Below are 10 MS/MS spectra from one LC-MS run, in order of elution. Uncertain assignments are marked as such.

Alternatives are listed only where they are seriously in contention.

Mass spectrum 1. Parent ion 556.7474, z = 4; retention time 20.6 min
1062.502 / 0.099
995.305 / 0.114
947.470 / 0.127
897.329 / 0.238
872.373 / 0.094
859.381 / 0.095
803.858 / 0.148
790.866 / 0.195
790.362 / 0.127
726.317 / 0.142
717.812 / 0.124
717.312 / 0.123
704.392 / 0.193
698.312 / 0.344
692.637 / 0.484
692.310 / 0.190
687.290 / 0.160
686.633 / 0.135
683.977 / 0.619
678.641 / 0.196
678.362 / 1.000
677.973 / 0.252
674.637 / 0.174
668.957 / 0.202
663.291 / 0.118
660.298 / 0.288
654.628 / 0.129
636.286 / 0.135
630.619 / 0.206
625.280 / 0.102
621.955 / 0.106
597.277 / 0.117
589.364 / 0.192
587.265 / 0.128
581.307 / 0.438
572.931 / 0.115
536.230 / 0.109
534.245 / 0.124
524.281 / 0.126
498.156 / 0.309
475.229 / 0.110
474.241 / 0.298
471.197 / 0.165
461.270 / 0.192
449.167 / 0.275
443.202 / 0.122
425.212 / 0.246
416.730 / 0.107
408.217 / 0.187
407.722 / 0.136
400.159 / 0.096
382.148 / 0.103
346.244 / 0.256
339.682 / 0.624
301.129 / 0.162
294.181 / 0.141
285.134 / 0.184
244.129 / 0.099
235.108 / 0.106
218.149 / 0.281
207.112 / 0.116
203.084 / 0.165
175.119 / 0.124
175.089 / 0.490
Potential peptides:
* [Carbamyl]-MADFHKEEMDDQDKDKAK: 99%
Peaks accounted for: 218.149 y2 +AK | 346.244 y3 +K | 461.270 y4 +D | 589.364 y5 +K | 704.392 y6 +D | 416.730 y7^2 +Q | 947.470 y8 +D | 474.241 y8^2 | 1062.502 y9 +D | 597.277 y10^2 +M | 726.317 y12^2 +EE | 790.362 y13^2 +K | 572.931 y14^3 +H | 621.955 y15^3 +F | 660.298 y16^3 +D | 683.977 y17^3 +A | 407.722 y7-H2O^2 | 408.217 y7-NH3^2 | 717.312 y12-H2O^2 | 717.812 y12-NH3^2 | 400.159 int. DFH | 471.197 int. ADFH | 790.866 y13^2 iso1

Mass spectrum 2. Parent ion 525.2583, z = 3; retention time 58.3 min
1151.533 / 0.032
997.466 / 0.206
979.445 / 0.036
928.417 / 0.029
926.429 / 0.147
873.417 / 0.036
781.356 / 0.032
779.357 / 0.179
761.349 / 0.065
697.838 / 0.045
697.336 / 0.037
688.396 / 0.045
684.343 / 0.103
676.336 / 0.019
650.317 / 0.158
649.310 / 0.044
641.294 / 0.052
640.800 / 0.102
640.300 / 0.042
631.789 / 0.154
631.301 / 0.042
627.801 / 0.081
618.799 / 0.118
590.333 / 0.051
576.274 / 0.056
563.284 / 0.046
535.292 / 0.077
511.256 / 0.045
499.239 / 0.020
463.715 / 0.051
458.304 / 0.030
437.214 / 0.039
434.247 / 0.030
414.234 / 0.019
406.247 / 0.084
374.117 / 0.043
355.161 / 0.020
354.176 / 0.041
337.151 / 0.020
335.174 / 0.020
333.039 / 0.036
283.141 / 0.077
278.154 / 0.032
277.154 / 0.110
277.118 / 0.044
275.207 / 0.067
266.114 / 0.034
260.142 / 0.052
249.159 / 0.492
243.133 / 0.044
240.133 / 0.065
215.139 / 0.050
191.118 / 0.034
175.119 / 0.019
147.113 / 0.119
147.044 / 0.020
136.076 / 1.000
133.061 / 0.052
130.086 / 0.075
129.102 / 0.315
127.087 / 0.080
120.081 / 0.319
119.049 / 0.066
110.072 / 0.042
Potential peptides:
* [Carbamyl]-YLEKAFEDEMKK: 99%
Peaks accounted for: 147.113 y1 +K | 275.207 y2 +K | 406.247 y3 +M | 535.292 y4 +E | 650.317 y5 +D | 779.357 y6 +E | 926.429 y7 +F | 463.715 y7^2 | 997.466 y8 +A | 499.239 y8^2 | 563.284 y9^2 +K | 627.801 y10^2 +E | 684.343 y11^2 +L | 129.102 y1-H2O | 130.086 y1-NH3 | 761.349 y6-H2O | 979.445 y8-H2O | 618.799 y10-H2O^2 | 631.301 b5-NH3 | 215.139 int. LE-CO | 243.133 int. LE | 260.142 int. MK | 277.118 int. FE | 374.117 int. EDE | 120.081 Imm-F | 136.076 Imm-Y

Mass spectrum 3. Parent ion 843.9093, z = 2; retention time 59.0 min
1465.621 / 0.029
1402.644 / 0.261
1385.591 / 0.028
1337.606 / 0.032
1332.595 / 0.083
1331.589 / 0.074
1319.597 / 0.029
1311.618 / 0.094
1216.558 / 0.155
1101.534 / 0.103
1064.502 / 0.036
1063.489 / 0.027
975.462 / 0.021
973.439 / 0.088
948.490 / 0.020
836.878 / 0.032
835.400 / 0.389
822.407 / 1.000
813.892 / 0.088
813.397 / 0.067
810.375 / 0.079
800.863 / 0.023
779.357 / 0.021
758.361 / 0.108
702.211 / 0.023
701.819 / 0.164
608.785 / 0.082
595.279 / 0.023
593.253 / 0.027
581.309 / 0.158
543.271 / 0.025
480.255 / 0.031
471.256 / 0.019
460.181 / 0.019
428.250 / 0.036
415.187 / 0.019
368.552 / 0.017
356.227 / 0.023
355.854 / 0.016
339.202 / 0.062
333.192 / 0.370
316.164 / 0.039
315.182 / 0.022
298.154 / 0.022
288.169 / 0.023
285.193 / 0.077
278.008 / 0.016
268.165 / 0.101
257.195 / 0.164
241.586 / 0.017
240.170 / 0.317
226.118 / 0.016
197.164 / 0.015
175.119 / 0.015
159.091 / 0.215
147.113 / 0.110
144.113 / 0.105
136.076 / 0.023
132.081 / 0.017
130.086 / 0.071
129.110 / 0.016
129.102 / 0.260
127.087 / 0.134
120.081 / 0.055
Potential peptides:
* [Carbamyl]-KIADDKYNDTFWK: 99%
Peaks accounted for: 147.113 y1 +K | 333.192 y2 +W | 480.255 y3 +F | 581.309 y4 +T | 810.375 y6 +ND | 973.439 y7 +Y | 1101.534 y8 +K | 1216.558 y9 +D | 608.785 y9^2 | 1331.589 y10 +D | 1402.644 y11 +A | 701.819 y11^2 | 758.361 y12^2 +I | 285.193 b2 +[Carbamyl]-KI | 356.227 b3 +A | 471.256 b4 +D | 129.102 y1-H2O | 130.086 y1-NH3 | 315.182 y2-H2O | 316.164 y2-NH3 | 1385.591 y11-NH3 | 268.165 b2-NH3 | 339.202 b3-NH3 | 595.279 b10-H2O^2 | 1337.606 b11-NH3 | 144.113 a1 | 257.195 a2 | 835.400 precursor-NH3^2 | 120.081 Imm-F | 136.076 Imm-Y | 159.091 Imm-W | 1332.595 y10 iso1

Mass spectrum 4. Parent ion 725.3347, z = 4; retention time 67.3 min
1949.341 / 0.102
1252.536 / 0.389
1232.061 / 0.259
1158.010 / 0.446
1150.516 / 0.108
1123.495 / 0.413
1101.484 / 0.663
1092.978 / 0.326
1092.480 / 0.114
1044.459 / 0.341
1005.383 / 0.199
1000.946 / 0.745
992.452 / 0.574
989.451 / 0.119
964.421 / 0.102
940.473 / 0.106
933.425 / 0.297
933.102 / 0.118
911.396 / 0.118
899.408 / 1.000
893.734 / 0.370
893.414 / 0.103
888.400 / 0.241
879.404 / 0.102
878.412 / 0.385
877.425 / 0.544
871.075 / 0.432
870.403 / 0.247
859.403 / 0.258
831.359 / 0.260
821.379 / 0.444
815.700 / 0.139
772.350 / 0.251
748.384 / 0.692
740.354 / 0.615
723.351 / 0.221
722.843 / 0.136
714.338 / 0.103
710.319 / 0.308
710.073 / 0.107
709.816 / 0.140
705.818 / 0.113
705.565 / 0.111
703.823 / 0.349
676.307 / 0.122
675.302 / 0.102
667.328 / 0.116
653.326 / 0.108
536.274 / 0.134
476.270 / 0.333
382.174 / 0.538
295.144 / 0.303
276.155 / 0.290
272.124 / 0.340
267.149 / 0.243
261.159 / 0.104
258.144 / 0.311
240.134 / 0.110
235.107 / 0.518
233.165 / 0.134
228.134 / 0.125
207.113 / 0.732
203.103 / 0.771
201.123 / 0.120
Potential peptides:
* TTSFFLNSPEKEHQEMDEGSQSLEK: 99%
Peaks accounted for: 276.155 y2 +EK | 476.270 y4 +SL | 748.384 y7 +GSQ | 877.425 y8 +E | 992.452 y9 +D | 1123.495 y10 +M | 1252.536 y11 +E | 1000.946 y17^2 | 1044.459 y18^2 +S | 1101.484 y19^2 +N | 772.350 y20^3 +L | 821.379 y21^3 +F | 870.403 y22^3 +F | 899.408 y23^3 +S | 933.102 y24^3 +T | 203.103 b2 +TT | 258.144 y2-H2O | 1092.480 y19-H2O^2 | 1092.978 y19-NH3^2 | 272.124 b3-H2O | 879.404 b15-H2O^2 | 201.123 int. SL | 207.113 int. SF-CO | 228.134 int. LN | 233.165 int. FL-CO | 235.107 int. SF | 261.159 int. FL | 267.149 int. FF-CO | 295.144 int. FF | 382.174 int. SFF

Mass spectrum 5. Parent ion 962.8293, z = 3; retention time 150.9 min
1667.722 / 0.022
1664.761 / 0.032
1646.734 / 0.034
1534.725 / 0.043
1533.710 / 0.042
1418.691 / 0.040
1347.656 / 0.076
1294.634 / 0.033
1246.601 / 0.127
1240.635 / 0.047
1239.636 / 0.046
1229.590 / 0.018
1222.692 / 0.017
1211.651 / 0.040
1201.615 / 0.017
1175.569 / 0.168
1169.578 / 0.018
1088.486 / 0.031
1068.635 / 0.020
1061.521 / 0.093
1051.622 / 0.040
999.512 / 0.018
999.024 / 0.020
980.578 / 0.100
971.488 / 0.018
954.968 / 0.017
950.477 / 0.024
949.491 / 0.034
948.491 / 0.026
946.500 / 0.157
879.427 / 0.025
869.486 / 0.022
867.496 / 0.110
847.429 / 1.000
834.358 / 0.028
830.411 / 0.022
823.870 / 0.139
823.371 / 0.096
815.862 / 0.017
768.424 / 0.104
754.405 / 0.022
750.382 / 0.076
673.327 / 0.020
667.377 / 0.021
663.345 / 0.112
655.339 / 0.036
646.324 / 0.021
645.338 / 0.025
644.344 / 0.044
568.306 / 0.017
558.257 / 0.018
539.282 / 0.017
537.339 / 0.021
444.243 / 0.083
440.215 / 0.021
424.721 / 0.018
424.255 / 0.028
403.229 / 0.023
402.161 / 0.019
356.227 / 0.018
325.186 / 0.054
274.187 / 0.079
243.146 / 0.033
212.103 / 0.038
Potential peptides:
* LSKDPNIVIAK[Carbamyl]MDATANDVPSPYEVR: 99%
Peaks accounted for: 274.187 y2 +VR | 403.229 y3 +E | 663.345 y5 +PY | 750.382 y6 +S | 847.429 y7 +P | 946.500 y8 +V | 1061.521 y9 +D | 1175.569 y10 +N | 1246.601 y11 +A | 1347.656 y12 +T | 1418.691 y13 +A | 1533.710 y14 +D | 1664.761 y15 +M | 444.243 b4 | 655.339 b6 +PN | 768.424 b7 +I | 867.496 b8 +V | 980.578 b9 +I | 1051.622 b10 +A | 645.338 y5-H2O | 646.324 y5-NH3 | 830.411 y7-NH3 | 1229.590 y11-NH3 | 1646.734 y15-H2O | 823.870 y15-H2O^2 | 212.103 int. PN | 243.146 int. AK[Carbamyl] | 325.186 int. PNI | 356.227 int. IAK[Carbamyl] | 402.161 int. TAND | 424.255 int. PNIV | 440.215 int. DPNI | 537.339 int. PNIVI | 1534.725 y14 iso1

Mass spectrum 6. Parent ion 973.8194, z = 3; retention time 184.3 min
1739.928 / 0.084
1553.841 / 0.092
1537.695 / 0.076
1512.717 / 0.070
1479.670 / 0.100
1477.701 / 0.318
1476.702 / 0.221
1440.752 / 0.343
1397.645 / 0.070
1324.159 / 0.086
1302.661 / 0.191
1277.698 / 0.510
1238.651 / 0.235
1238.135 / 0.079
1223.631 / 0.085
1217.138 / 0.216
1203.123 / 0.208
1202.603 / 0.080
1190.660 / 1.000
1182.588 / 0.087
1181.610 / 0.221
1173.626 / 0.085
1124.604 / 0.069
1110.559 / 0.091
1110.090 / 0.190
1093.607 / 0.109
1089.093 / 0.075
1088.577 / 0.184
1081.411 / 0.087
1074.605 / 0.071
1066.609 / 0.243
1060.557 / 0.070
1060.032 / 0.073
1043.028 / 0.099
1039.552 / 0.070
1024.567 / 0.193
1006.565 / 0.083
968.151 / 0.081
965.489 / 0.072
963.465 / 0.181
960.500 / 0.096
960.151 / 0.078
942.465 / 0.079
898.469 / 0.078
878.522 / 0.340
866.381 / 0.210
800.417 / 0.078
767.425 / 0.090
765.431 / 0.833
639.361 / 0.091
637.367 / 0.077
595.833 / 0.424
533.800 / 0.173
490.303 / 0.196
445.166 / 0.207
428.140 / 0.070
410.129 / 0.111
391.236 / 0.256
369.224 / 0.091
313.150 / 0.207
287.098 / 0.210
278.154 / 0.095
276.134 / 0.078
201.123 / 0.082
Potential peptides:
* [Carbamyl]-ASNGDAWVEAHGKLYSPSQIGAFVLMK: 80%
* ASNGDAWVEAHGK[Carbamyl]LYSPSQIGAFVLMK: 20%
The site of the modification is ambiguous.
Peaks accounted for for the leading candidate: 278.154 y2 +MK | 391.236 y3 +L | 490.303 y4 +V | 637.367 y5 +F | 765.431 y7 +GA | 878.522 y8 +I | 1006.565 y9 +Q | 1093.607 y10 +S | 1190.660 y11 +P | 595.833 y11^2 | 1277.698 y12 +S | 639.361 y12^2 | 1440.752 y13 +Y | 1553.841 y14 +L | 1302.661 y24^2 | 1479.670 b14 | 1173.626 y11-NH3 | 968.151 precursor-NH3^3 | 276.134 int. GAF | 287.098 int. NGD | 313.150 int. PSQ

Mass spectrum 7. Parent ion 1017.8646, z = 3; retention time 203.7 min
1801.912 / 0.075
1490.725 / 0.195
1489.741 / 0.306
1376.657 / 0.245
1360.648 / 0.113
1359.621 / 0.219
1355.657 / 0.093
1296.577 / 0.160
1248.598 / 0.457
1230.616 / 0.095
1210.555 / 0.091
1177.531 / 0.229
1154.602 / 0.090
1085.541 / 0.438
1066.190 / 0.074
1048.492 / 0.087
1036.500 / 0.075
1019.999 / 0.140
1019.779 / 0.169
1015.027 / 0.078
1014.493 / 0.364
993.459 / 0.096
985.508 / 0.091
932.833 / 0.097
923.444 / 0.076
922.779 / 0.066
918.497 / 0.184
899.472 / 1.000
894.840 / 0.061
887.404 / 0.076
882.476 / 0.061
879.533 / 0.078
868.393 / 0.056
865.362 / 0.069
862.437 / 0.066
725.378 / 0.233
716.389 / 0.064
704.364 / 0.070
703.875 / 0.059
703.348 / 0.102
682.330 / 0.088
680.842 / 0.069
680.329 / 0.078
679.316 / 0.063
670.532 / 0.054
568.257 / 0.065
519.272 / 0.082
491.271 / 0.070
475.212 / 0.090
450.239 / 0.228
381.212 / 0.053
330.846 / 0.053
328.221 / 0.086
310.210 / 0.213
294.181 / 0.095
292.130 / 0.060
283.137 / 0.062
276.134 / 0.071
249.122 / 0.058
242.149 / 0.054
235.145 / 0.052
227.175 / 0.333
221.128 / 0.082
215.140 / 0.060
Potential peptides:
* IITFTK[Carbamyl]NNQFQALLQYADPVNAHYAK: 80%
* [Carbamyl]-IITFTKNNQFQALLQYADPVNAHYAK: 10%
The site of the modification is ambiguous.
Peaks accounted for for the leading candidate: 381.212 y3 +YAK | 703.348 y6 +NAH | 899.472 y8 +PV | 450.239 y8^2 | 1014.493 y9 +D | 1085.541 y10 +A | 1248.598 y11 +Y | 1376.657 y12 +Q | 1489.741 y13 +L | 1801.912 y16 +QAL | 227.175 b2 +II | 328.221 b3 +T | 725.378 b12^2 | 1359.621 y12-NH3 | 310.210 b3-H2O | 215.140 int. IT | 221.128 int. TF-CO | 242.149 int. LQ | 249.122 int. TF | 276.134 int. QF | 292.130 int. QY | 682.330 int. PVNAHY

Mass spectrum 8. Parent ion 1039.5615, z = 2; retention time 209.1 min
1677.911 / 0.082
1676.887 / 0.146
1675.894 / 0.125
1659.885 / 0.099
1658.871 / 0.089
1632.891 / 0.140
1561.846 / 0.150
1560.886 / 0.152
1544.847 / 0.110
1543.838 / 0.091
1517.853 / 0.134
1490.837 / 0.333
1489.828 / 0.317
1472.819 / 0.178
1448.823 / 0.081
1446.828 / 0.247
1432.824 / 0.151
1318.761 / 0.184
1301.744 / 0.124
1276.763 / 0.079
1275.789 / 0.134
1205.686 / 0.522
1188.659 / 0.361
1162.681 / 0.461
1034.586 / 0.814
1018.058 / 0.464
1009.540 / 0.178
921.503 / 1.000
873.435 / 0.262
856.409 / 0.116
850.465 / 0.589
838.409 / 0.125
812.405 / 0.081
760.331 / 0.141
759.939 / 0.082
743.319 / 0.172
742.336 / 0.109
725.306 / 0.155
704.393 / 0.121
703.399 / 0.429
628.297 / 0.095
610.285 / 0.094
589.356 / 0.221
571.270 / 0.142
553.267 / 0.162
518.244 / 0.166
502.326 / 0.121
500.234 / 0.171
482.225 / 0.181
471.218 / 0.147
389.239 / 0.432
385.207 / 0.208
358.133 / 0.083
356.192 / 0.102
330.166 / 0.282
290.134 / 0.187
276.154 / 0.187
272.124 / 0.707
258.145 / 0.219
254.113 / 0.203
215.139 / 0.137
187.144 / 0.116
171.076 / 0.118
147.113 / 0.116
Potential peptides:
* STTLDAGNIK[Carbamyl]LAFNSLLEK: 99%
Peaks accounted for: 147.113 y1 +K | 276.154 y2 +E | 389.239 y3 +L | 502.326 y4 +L | 589.356 y5 +S | 703.399 y6 +N | 850.465 y7 +F | 921.503 y8 +A | 1034.586 y9 +L | 1205.686 y10 +K[Carbamyl] | 1318.761 y11 +I | 1432.824 y12 +N | 1489.828 y13 +G | 1560.886 y14 +A | 1675.894 y15 +D | 290.134 b3 +STT | 518.244 b5 +LD | 873.435 b9 | 258.145 y2-H2O | 1188.659 y10-NH3 | 1301.744 y11-NH3 | 1472.819 y13-NH3 | 1543.838 y14-NH3 | 1658.871 y15-NH3 | 171.076 b2-H2O | 272.124 b3-H2O | 385.207 b4-H2O | 500.234 b5-H2O | 571.270 b6-H2O | 628.297 b7-H2O | 742.336 b8-H2O | 743.319 b8-NH3 | 856.409 b9-NH3 | 187.144 int. TL-CO | 215.139 int. TL | 330.166 int. TLD | 356.192 int. AGNI | 358.133 int. DAGN | 1490.837 y13 iso1 | 1544.847 y14-NH3 iso1 | 1659.885 y15-NH3 iso1 | 1676.887 y15 iso1

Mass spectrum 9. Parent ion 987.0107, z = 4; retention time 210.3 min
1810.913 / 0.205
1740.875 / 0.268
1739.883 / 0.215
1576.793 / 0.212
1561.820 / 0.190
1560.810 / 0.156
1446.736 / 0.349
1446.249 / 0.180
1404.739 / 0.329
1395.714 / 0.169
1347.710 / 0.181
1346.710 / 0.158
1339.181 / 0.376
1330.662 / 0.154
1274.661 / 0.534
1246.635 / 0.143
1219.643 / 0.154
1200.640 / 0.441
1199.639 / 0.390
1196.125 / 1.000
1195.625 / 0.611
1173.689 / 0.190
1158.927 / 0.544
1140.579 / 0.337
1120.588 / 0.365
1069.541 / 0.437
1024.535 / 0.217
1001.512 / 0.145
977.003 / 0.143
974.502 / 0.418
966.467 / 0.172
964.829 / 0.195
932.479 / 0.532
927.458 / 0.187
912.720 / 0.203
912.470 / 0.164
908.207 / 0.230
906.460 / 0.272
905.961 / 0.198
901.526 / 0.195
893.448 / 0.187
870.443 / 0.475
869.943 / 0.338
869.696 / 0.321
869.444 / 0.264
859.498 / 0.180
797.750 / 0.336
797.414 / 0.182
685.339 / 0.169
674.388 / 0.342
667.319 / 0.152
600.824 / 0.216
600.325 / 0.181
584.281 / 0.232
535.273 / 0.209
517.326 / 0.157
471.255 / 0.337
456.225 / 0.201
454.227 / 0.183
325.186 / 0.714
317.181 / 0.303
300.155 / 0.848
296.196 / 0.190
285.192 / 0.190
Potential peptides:
* [Carbamyl]-DAIKPNLMQTLEGTPVFVHAGPFANIAHGNSSIIADR: 90%
Peaks accounted for: 674.388 y6 | 932.479 y9 +GNS | 1069.541 y10 +H | 535.273 y10^2 | 1140.579 y11 +A | 1739.883 y17 | 870.443 y17^2 | 1810.913 y18 +A | 905.961 y18^2 | 974.502 y19^2 +H | 1195.625 y23^2 | 797.414 y23^3 | 1274.661 y25^2 +GT | 1339.181 y26^2 +E | 1395.714 y27^2 +L | 1446.249 y28^2 +T | 1158.927 y33^3 | 471.255 b4 | 1330.662 y26-NH3^2 | 454.227 b4-NH3 | 300.155 int. LEG | 325.186 int. PNL | 456.225 int. PNLM | 685.339 int. PNLMQT | 797.750 y23^3 iso1 | 906.460 y18^2 iso1 | 1196.125 y23^2 iso1 | 1740.875 y17 iso1

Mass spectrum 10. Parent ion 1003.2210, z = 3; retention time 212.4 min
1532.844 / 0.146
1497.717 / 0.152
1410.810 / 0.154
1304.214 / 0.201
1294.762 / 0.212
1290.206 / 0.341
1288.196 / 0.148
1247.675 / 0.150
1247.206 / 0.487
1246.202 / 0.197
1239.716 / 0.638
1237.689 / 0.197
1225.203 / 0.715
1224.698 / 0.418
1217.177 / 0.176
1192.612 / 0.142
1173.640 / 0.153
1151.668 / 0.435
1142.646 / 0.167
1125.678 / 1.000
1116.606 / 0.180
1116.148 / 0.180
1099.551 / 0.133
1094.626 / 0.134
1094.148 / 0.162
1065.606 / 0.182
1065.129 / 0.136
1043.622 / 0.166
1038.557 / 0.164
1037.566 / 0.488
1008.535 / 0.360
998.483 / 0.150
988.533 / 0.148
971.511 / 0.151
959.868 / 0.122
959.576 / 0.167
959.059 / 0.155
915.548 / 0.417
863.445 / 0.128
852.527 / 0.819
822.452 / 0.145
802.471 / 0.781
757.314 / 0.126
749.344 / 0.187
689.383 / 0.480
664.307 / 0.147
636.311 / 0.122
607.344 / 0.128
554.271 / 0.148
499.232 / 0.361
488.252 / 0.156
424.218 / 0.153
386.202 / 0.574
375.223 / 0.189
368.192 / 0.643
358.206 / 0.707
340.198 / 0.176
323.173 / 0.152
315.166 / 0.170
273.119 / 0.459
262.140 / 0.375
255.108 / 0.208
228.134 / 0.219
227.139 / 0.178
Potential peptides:
* SAGGLMFNTGIGQHILK[Carbamyl]NPLIINSIIDK: 98%
Peaks accounted for: 262.140 y2 +DK | 375.223 y3 +I | 689.383 y6 +NSI | 802.471 y7 +I | 915.548 y8 +I | 1125.678 y10 +PL | 1239.716 y11 +N | 1410.810 y12 +K[Carbamyl] | 1065.129 y19^2 | 1246.202 y22^2 +FNT | 273.119 b4 | 386.202 b5 +L | 664.307 b7 +MF | 1217.177 b23^2 | 1237.689 y22-NH3^2 | 255.108 b4-H2O | 368.192 b5-H2O | 499.232 b6-H2O | 1038.557 b20-NH3^2 | 358.206 a5 | 636.311 a7 | 228.134 int. IN | 315.166 int. INS

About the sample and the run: The sample material stems from Homo sapiens. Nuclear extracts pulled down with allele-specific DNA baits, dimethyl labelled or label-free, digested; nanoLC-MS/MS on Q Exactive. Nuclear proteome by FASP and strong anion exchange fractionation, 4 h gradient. Conditions of this sample: strain: LoVo. The proteins underwent trypsin digestion. Fragmentation by HCD.